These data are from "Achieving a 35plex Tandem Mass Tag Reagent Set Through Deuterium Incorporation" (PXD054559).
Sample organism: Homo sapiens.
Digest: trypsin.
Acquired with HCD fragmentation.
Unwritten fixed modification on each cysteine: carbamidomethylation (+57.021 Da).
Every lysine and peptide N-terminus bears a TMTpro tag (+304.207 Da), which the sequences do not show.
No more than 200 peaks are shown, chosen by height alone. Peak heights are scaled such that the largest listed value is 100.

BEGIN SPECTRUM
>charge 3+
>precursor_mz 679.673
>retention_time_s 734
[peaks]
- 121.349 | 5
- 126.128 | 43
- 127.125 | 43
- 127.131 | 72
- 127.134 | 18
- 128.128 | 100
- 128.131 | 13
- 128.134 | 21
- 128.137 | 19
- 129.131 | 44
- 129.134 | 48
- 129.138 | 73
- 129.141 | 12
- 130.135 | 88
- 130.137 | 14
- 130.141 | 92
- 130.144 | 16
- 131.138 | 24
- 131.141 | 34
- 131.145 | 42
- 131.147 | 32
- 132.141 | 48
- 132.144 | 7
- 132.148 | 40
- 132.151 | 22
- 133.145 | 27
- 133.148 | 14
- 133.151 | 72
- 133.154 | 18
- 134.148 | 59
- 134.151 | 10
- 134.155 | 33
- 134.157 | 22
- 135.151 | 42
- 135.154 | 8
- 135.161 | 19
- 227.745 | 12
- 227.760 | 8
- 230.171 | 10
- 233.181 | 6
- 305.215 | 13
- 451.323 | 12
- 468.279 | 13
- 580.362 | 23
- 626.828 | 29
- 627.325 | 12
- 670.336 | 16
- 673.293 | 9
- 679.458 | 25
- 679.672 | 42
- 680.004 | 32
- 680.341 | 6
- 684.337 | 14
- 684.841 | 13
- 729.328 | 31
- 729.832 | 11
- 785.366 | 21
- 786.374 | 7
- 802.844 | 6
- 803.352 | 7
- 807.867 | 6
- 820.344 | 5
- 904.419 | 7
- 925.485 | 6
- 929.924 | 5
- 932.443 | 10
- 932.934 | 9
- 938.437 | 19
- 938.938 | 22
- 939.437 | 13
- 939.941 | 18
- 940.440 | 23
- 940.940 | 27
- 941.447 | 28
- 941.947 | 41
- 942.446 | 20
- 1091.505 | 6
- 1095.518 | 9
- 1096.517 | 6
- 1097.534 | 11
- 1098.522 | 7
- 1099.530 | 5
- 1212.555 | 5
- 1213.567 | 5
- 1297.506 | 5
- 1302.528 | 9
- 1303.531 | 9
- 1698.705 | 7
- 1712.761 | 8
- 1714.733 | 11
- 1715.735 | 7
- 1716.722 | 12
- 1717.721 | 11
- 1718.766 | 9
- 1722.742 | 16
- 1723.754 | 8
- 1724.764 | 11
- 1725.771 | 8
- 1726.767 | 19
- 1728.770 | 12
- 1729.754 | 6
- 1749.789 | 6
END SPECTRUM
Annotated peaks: 451.323 (y1) | 580.362 (y2) | 925.485 (y5) | 626.828 (y8(2+)) | 684.337 (y9(2+)) | 468.279 (b1) | 670.336 (b3) | 785.366 (b4) | 729.328 (b10(2+)) | 1095.518 (b7-NH3) | 679.672 (precursor(3+)) | 305.215 (cleaved tag) | 126.128 (reporter ion) | 127.125 (reporter ion) | 127.131 (reporter ion) | 127.134 (reporter ion) | 128.128 (reporter ion) | 128.131 (reporter ion) | 128.134 (reporter ion) | 128.137 (reporter ion) | 129.131 (reporter ion) | 129.134 (reporter ion) | 129.138 (reporter ion) | 129.141 (reporter ion) | 130.135 (reporter ion) | 130.137 (reporter ion) | 130.141 (reporter ion) | 130.144 (reporter ion) | 131.138 (reporter ion) | 131.141 (reporter ion) | 131.145 (reporter ion) | 131.147 (reporter ion) | 132.141 (reporter ion) | 132.144 (reporter ion) | 132.148 (reporter ion) | 132.151 (reporter ion) | 133.145 (reporter ion) | 133.148 (reporter ion) | 133.151 (reporter ion) | 133.154 (reporter ion) | 134.148 (reporter ion) | 134.151 (reporter ion) | 134.155 (reporter ion) | 134.157 (reporter ion) | 135.151 (reporter ion) | 135.154 (reporter ion) | 135.161 (reporter ion) | 627.325 (y8(2+) iso1) | 680.004 (precursor(3+) iso1) | 680.341 (precursor(3+) iso2) | 684.841 (y9(2+) iso1) | 729.832 (b10(2+) iso1) | 786.374 (b4 iso1) | 1096.517 (b7-NH3 iso1)
Ranked matches:
1. YSDDGNRETDEK 99%
Mods: only the fixed ones | Cleavages seen: 6 of 11 | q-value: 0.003 | Protein match: RAB11-binding protein RELCH (RELCH, Q9P260) | Location: 192-203 | Protein's organism: Homo sapiens | Residues whose order the peaks leave open: S2-D3, G5-R7, E8-D10